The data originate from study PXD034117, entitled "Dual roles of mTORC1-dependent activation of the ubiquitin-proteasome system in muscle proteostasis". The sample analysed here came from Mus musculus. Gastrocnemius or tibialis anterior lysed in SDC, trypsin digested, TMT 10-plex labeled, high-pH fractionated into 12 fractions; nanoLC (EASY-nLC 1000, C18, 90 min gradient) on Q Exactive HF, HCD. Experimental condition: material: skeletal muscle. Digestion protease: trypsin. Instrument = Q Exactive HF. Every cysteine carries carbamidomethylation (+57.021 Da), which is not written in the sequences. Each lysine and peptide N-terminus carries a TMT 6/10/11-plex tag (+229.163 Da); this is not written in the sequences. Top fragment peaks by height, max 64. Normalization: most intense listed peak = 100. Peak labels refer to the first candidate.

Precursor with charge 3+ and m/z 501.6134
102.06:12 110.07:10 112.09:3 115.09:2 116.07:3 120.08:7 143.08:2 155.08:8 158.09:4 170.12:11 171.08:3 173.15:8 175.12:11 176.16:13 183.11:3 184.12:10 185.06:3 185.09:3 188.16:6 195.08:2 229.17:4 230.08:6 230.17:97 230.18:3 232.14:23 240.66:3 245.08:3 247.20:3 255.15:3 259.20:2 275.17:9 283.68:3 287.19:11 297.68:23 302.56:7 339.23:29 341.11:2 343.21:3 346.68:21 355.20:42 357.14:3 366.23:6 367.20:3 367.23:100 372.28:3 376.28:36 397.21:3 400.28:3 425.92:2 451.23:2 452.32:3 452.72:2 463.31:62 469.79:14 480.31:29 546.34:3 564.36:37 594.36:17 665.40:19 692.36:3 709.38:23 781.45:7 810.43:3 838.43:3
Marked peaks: 376.28 is y1, 463.31 is y2, 564.36 is y3, 665.40 is y4, 367.23 is b1, 184.12 is b1++, 480.31 is b2, 240.66 is b2++, 594.36 is b3, 297.68 is b3++, 709.38 is b4, 355.20 is b4++, 838.43 is b5, 546.34 is y3-H2O, 692.36 is b4-NH3, 346.68 is b4-NH3++, 339.23 is a1, 452.32 is a2, 810.43 is a5, 230.08 is internal ND, 245.08 is internal DE, 102.06 is imm. E, 110.07 is imm. H, 230.17 is cleaved tag
First choice: HLNDETTSK, probability 0.99
Modifications: only the fixed ones
Elemental formula: C58[13C]8H109N15[15N]2O22
Precursor mass error: +2.8 ppm
Cleavages seen: 8 of 8
From protein: CYFIP-related Rac1 interactor B (Cyrib, Q921M7)
Residues: 309-317
Organism: Mus musculus
Residues the ladder does not order: none